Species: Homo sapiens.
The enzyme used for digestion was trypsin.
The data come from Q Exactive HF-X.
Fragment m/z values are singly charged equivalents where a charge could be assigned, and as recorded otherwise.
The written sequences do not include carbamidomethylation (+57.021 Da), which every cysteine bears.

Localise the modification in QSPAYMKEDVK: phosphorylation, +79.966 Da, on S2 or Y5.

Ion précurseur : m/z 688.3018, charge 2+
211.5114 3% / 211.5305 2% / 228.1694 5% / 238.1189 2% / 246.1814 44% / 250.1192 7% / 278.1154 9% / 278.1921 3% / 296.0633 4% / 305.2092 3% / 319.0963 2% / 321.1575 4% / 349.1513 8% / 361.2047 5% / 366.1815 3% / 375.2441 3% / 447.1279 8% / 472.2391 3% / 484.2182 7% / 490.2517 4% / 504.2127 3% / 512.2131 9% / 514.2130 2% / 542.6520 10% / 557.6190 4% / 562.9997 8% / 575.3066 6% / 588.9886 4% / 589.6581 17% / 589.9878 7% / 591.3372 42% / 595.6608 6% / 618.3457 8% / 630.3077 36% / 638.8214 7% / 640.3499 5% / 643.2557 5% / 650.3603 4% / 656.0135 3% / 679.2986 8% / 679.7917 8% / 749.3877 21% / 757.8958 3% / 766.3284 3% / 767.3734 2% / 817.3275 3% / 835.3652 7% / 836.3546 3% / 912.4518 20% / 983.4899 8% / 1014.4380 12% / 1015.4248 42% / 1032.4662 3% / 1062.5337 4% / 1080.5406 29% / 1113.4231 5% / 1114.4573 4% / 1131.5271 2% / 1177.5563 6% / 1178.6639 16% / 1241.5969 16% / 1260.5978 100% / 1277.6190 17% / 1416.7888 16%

Position of the modification: S2. Written out: QS[+79.9663]PAYMKEDVK. What is seen for y7 at 912.4518, y8 at 983.4899 and y9 at 1080.5406 fits S2 and does not fit Y5.

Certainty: high, 99%
Explained peaks: [(228.1694, "y2-H2O"), (246.1814, "y2"), (296.0633, "b2"), (361.2047, "y3"), (366.1815, "b4-H3PO4"), (447.1279, "b4-NH3"), (472.2391, "y4-H2O"), (490.2517, "y4"), (504.2127, "int MKED"), (618.3457, "y5"), (679.2986, "precursor-H2O++"), (679.7917, "precursor-NH3++"), (749.3877, "y6"), (912.4518, "y7"), (983.4899, "y8"), (1062.5337, "y9-H2O"), (1080.5406, "y9")]